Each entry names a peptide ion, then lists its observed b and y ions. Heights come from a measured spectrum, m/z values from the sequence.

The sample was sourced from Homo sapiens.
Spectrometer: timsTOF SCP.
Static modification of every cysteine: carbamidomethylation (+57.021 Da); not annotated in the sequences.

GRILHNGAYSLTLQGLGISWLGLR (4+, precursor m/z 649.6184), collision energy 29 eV
pk 731.420 100 <y6+>;
pk 901.525 99 <y8+>;
pk 642.346 81 <b12++>;
pk 791.428 76 <b15++>;
pk 698.888 42 <b13++>;
pk 644.388 38 <y5+>;
pk 410.233 38 <b8++>;
pk 458.309 37 <y4+>;
pk 422.756 34 <y7++>;
pk 491.764 34 <b9++>;
pk 366.214 33 <y6++>;
pk 288.203 32 <y2+>;
pk 374.714 30 <b7++>;
pk 844.504 30 <y7+>;
pk 600.348 29 <y11++>;
pk 535.281 28 <b10++>;
pk 440.298 28 <b4+>;
pk 924.523 26 <y17++>;
pk 591.823 26 <b11++>;
pk 762.918 25 <b14++>;
pk 536.319 24 <y10++>;
pk 933.023 24 <b18++>;
pk 451.266 22 <y8++>;
pk 507.808 22 <y9++>;
pk 345.224 19 <y3+>;
pk 748.421 19 <b7+>;
pk 847.970 19 <b16++>;
pk 976.539 18 <b19++>;
pk 1014.609 17 <y9+>;
pk 1396.770 17 <b13+>;
pk 819.458 17 <b8+>;
pk 1071.631 17 <y10+>;
pk 876.481 15 <b17++>;
pk 691.400 14 <b6+>;
pk 707.414 14 <y13++>;
pk 1312.774 14 <y12+>;
pk 322.698 11 <y5++>;
pk 577.357 7 <b5+>;
pk 1199.690 7 <y11+>;
pk 656.890 6 <y12++>;
pk 1069.579 5 <b20++>;
pk 1069.554 3 <b10+>

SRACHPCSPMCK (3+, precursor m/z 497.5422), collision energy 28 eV
pk 440.180 100 <y7++>;
pk 612.267 95 <b5+>;
pk 622.269 91 <y5+>;
pk 475.208 65 <b4+>;
pk 592.742 55 <b10++>;
pk 435.179 42 <b7++>;
pk 879.352 42 <y7+>;
pk 527.221 40 <b9++>;
pk 782.299 37 <y6+>;
pk 438.184 36 <y3+>;
pk 478.695 31 <b8++>;
pk 535.237 31 <y4+>;
pk 244.140 24 <b2+>;
pk 307.143 12 <y2+>;
pk 306.637 5 <b5++>

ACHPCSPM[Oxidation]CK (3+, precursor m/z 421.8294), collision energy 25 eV
pk 551.232 100 <y4+>;
pk 638.264 78 <y5+>;
pk 596.722 48 <y9++>;
pk 307.143 47 <y2+>;
pk 454.179 44 <y3+>;
pk 626.217 39 <b5+>;
pk 369.134 38 <b3+>;
pk 516.707 34 <y8++>;
pk 276.119 33 <y4++>;
pk 448.177 31 <y7++>;
pk 233.597 30 <b4++>;
pk 895.347 25 <y7+>;
pk 479.172 21 <b8++>;
pk 798.294 20 <y6+>;
pk 466.187 19 <b4+>;
pk 713.249 17 <b6+>;
pk 232.075 12 <b2+>;
pk 957.338 8 <b8+>

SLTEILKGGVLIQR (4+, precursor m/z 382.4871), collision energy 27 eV
pk 544.298 100 <b5+>;
pk 899.520 94 <b9+>;
pk 416.262 81 <y3+>;
pk 742.457 73 <y7+>;
pk 303.178 72 <y2+>;
pk 870.552 72 <y8+>;
pk 685.436 49 <y6+>;
pk 983.636 40 <y9+>

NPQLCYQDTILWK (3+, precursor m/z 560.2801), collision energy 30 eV
pk 333.192 100 <y2+>;
pk 613.276 96 <b5+>;
pk 453.246 80 <b4+>;
pk 660.408 68 <y5+>;
pk 775.435 60 <y6+>;
pk 340.162 57 <b3+>;
pk 559.360 44 <y4+>;
pk 776.340 35 <b6+>;
pk 1066.557 33 <y8+>;
pk 446.276 31 <y3+>

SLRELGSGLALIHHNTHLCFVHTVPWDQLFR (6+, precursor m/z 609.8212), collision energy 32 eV
pk 435.271 100 <y3+>;
pk 961.489 81 <y7+>;
pk 481.248 74 <y7++>;
pk 975.537 59 <b18++>;
pk 678.357 49 <y5+>;
pk 800.426 47 <b8+>;
pk 656.373 46 <b6+>;
pk 492.777 43 <b10++>;
pk 322.187 42 <y2+>;
pk 486.267 41 <b4+>;
pk 913.510 41 <b9+>;
pk 549.319 39 <b11++>;
pk 563.330 37 <y4+>;
pk 984.547 36 <b10+>;
pk 357.224 31 <b3+>;
pk 864.436 28 <y6+>;
pk 850.466 17 <b16++>;
pk 1210.715 16 <b12+>

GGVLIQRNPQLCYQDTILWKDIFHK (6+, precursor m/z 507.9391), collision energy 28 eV
pk 284.172 100 <y2+>;
pk 431.240 80 <y3+>;
pk 543.808 78 <y8++>;
pk 214.119 74 <b3+>;
pk 419.748 73 <b8++>;
pk 659.351 69 <y5+>;
pk 487.266 63 <y7++>;
pk 838.489 46 <b8+>;
pk 772.417 46 <y12++>;
pk 787.446 40 <y6+>;
pk 544.324 32 <y4+>;
pk 708.388 9 <y11++>

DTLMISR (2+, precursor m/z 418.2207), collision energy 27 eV
pk 506.276 100 <y4+>;
pk 619.360 83 <y5+>;
pk 375.235 16 <y3+>;
pk 262.151 5 <y2+>;
pk 720.407 4 <y6+>;
pk 217.082 3 <b2+>